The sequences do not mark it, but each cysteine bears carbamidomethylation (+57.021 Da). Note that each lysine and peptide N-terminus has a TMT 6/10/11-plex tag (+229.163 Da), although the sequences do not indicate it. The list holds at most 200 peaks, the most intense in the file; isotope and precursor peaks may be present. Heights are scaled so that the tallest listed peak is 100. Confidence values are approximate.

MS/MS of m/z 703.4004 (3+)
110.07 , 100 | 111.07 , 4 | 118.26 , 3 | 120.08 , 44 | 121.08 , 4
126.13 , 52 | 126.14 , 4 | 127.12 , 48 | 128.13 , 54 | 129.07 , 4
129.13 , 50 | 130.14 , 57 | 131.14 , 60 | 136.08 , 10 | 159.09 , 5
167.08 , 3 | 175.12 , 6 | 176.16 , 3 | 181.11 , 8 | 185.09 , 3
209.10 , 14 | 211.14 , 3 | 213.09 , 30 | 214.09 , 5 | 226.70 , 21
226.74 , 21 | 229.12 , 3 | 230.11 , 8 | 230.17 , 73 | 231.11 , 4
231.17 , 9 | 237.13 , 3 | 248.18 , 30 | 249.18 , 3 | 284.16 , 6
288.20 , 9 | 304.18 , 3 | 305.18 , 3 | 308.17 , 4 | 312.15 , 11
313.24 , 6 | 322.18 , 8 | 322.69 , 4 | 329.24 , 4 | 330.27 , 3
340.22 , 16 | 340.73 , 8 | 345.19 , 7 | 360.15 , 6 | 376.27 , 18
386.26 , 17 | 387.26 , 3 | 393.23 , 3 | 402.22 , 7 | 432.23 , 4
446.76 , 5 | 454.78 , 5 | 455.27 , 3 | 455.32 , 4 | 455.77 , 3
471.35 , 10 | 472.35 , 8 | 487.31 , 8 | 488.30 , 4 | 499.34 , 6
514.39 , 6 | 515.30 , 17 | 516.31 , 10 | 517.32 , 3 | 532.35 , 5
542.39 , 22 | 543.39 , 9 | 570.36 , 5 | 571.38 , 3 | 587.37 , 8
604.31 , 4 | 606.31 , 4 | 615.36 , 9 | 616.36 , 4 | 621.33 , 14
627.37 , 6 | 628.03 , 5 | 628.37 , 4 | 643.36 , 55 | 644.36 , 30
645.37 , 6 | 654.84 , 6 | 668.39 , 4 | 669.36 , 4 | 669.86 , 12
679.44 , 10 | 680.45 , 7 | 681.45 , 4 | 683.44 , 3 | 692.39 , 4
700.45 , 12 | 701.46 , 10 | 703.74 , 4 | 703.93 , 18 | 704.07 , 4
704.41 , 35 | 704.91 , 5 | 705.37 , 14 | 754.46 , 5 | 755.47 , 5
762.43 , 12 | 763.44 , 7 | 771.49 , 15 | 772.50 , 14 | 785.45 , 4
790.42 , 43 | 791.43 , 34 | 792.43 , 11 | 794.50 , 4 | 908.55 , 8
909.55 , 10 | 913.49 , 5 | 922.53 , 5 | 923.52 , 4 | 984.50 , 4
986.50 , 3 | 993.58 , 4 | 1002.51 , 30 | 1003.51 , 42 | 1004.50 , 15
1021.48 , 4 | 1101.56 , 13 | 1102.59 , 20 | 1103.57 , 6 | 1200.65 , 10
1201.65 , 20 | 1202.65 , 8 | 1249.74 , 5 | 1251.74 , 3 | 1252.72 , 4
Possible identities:
- DGIQFPDVVHALKPN: 0.99
Elemental formula: C91[13C]8H156N22[15N]2O26
Matched intensity: 67%
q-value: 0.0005
Measured neutral mass: 2107.179 Da
Residues whose order the peaks leave open: P6-D7, P14-N15
Peaks accounted for:
imm H: 110.07
imm H isotope: 111.07
imm F: 120.08
imm F isotope: 121.08
reporter: 126.13
reporter: 127.12
reporter: 128.13
reporter: 129.13
reporter: 130.14
reporter: 131.14
internal HA-CO: 181.11
internal HA: 209.10
y2-NH3: 213.09
y2-NH3 isotope: 214.09
y2: 230.11
whole tag: 230.17
whole tag isotope: 231.17
internal VH: 237.13
internal VHA: 308.17
internal PDV: 312.15
internal HAL: 322.18
b1: 345.19
internal FPD: 360.15
y5^2: 386.26
b2: 402.22
y6^2: 454.78
y6^2 isotope: 455.27
internal KP: 455.32
y6^2 2nd isotope: 455.77
internal LK: 471.35
a3: 487.31
a3 isotope: 488.30
b3: 515.30
b3 isotope: 516.31
b3 2nd isotope: 517.32
internal ALK: 542.39
internal ALK isotope: 543.39
y3: 587.37
a4: 615.36
b4: 643.36
b4 isotope: 644.36
b4 2nd isotope: 645.37
b10^2: 669.36
internal HALK: 679.44
internal HALK isotope: 680.45
internal HALK 2nd isotope: 681.45
y4-NH3: 683.44
y4: 700.45
y4 isotope: 701.46
y5-NH3: 754.46
a5: 762.43
a5 isotope: 763.44
y5: 771.49
y5 isotope: 772.50
b5: 790.42
b5 isotope: 791.43
b5 2nd isotope: 792.43
y6: 908.55
b7-H2O: 984.50
b7: 1002.51
b8: 1101.56
b9: 1200.65

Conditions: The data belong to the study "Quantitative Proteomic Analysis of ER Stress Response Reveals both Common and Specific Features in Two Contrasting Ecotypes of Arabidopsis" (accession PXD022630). Species of origin: Arabidopsis thaliana. Proteolysis was carried out with trypsin. MS/MS on Q Exactive, fragmentation by HCD.